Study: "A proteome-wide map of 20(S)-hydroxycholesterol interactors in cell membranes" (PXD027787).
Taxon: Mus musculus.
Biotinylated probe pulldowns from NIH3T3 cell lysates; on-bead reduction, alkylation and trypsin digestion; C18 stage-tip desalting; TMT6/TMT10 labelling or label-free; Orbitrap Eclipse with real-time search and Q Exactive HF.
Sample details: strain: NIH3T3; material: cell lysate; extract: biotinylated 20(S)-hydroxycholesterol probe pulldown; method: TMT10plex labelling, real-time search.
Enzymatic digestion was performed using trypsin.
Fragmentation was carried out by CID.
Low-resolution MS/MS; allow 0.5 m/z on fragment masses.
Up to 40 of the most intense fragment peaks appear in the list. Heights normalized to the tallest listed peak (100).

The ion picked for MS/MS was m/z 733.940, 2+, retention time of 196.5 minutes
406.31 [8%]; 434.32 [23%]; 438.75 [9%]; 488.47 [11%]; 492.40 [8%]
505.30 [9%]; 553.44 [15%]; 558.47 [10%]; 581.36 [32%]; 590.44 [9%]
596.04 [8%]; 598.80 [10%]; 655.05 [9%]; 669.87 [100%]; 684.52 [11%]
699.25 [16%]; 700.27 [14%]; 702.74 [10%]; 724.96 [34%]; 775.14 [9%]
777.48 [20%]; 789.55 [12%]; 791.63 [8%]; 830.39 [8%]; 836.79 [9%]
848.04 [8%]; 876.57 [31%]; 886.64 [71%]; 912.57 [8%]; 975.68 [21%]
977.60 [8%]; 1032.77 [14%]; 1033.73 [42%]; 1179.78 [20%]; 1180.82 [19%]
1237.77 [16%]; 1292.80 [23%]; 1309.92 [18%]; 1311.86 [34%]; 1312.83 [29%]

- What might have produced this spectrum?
  (tmt)-GFFPVVVGFIR, probability 0.99

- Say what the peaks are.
  a_2	406.31
b_2	434.32
y_4	492.40
a_3	553.44
b_3	581.36
precursor-H2O(2+)	724.96
b_5	777.48
y_7	789.55
b_6	876.57
y_8	886.64
b_7	975.68
b_8	1032.77
y_9	1033.73
b_9	1179.78
b_10	1292.80

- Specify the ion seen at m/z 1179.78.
  The peak at m/z 1179.78 belongs to b_9, i.e. the first 9 residues (GFFPVVVGF), charge 1+.

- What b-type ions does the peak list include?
  b2, b3, b5, b6, b7, b8, b9 and b10.

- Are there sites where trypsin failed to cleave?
  No missed sites.